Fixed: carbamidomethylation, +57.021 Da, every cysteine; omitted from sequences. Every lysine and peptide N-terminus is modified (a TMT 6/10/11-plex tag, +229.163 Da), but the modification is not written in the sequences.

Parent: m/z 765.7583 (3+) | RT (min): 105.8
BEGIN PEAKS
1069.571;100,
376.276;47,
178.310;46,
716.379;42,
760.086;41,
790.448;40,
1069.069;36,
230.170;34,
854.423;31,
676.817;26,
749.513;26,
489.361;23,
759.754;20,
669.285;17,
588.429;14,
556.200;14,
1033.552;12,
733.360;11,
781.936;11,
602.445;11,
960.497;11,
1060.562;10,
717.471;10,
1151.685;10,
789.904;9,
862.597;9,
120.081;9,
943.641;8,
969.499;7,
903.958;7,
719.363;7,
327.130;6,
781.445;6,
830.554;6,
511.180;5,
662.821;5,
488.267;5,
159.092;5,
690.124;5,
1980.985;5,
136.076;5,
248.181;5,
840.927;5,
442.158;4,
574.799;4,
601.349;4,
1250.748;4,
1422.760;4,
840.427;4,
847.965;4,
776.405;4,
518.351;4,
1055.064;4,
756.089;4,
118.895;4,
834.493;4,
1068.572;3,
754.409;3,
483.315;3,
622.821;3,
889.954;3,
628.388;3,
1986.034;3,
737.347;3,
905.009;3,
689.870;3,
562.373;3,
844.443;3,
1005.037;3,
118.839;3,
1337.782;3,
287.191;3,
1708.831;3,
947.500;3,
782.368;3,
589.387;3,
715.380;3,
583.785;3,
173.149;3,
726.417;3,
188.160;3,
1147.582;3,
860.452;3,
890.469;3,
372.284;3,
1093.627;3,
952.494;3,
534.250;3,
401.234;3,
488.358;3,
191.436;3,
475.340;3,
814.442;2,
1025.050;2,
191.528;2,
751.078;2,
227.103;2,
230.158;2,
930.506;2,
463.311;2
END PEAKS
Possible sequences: {"GNSLDQNSVGELLEVLK + a sodium ion in place of a proton (+21.982 Da) (site open)": "high"}
Annotation: [(230.170, "cleaved tag"), (287.191, "b1"), (376.276, "y1"), (401.234, "b2"), (488.267, "b3"), (489.361, "y2"), (588.429, "y3"), (601.349, "b4"), (716.379, "b5"), (717.471, "y4"), (726.417, "y11++"), (759.754, "parent-H2O+++"), (760.086, "parent-NH3+++"), (781.445, "y12-H2O++"), (781.936, "y12-NH3++"), (790.448, "y12++"), (830.554, "y5"), (844.443, "b6"), (847.965, "y13++"), (943.641, "y6"), (1005.037, "y16++"), (1151.685, "y8"), (1250.748, "y9"), (1337.782, "y10")]

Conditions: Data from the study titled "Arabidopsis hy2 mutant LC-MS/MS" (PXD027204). Sampled organism(s): Arabidopsis thaliana. The proteins underwent trypsin digestion. Acquisition: HCD on Orbitrap Fusion Lumos.